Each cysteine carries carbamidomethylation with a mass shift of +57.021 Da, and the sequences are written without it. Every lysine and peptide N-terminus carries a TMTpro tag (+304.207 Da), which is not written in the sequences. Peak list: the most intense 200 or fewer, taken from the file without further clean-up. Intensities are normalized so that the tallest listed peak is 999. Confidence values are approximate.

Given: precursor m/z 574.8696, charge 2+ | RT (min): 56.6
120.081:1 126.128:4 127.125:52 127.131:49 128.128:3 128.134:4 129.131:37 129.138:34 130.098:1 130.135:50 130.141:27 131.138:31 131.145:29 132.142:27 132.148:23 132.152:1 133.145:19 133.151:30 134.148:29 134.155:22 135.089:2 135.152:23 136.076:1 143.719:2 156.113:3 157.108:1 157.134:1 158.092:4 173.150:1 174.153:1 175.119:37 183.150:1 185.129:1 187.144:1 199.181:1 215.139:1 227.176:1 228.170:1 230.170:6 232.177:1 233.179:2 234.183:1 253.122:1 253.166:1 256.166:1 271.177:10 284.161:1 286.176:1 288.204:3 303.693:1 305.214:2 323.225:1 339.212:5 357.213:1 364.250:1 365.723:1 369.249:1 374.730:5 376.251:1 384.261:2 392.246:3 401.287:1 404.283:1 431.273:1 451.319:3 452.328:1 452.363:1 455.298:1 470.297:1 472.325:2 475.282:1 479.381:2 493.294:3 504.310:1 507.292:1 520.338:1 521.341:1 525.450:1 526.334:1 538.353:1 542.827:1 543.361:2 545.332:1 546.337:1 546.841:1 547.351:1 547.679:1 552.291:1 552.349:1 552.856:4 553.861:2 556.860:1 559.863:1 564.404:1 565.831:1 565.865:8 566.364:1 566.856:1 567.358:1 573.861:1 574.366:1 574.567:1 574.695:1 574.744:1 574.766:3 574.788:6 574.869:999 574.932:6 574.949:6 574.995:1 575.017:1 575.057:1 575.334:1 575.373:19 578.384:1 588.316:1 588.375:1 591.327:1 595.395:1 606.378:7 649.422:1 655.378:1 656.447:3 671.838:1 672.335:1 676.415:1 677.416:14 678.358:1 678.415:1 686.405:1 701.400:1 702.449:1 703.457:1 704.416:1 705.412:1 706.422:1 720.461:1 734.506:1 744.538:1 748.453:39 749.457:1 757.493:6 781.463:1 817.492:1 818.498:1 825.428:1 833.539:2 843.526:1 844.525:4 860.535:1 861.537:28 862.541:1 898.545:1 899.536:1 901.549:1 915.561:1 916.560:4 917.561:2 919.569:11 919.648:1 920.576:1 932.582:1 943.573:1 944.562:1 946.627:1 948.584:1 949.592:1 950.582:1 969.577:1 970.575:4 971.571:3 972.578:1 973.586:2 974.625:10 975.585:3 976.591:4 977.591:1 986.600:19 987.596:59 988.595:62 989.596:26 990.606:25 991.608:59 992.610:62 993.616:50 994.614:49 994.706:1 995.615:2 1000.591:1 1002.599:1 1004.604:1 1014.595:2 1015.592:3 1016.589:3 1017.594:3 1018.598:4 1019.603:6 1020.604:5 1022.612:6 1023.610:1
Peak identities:
reporter ion: 126.128
reporter ion: 127.125
reporter ion: 127.131
reporter ion: 128.128
reporter ion: 128.134
reporter ion: 129.131
reporter ion: 129.138
reporter ion: 130.135
reporter ion: 130.141
reporter ion: 131.138
reporter ion: 131.145
reporter ion: 132.142
reporter ion: 132.148
reporter ion: 132.152
reporter ion: 133.145
reporter ion: 133.151
reporter ion: 134.148
reporter ion: 134.155
reporter ion: 135.152
y(1)-H2O: 157.108
y(1)-NH3: 158.092
y(1): 175.119
int(LAA): 256.166
y(2)-NH3: 271.177
int(TLA): 286.176
y(2): 288.204
whole tag: 305.214
int(TLAA): 357.213
a(1): 364.250
int(LAAI): 369.249
y(3)-NH3: 384.261
b(1): 392.246
y(3): 401.287
y(4)-NH3: 455.298
y(4): 472.325
b(2)-H2O: 475.282
b(2): 493.294
y(5)-NH3: 526.334
y(5): 543.361
precursor-H2O 2+: 565.865
precursor-H2O 2+ isotope: 566.364
precursor 2+: 574.869
a(3): 578.384
b(3): 606.378
a(4): 649.422
y(6): 656.447
b(4): 677.416
b(4) isotope: 678.415
a(5): 720.461
b(5): 748.453
b(5) isotope: 749.457
y(7): 757.493
a(6): 833.539
b(6)-H2O: 843.526
b(6): 861.537
b(6) isotope: 862.541
a(7): 946.627
b(7): 974.625
Proposed sequence: STLAAIIR
Estimated probability: 99%
Other contenders: n/a
Modifications: only the fixed ones; Theoretical neutral mass: 1147.7249 Da; Matched intensity: 73%; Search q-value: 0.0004; Protein's organism: Mus musculus; Termini: one end was not made by the enzyme

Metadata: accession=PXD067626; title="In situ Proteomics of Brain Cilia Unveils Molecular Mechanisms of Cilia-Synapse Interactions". The sample material stems from Mus musculus. Recorded for this sample: extract: streptavidin-enriched biotinylated proteins; fraction: fraction 10. The digest was prepared with trypsin. Precursors were fragmented using HCD.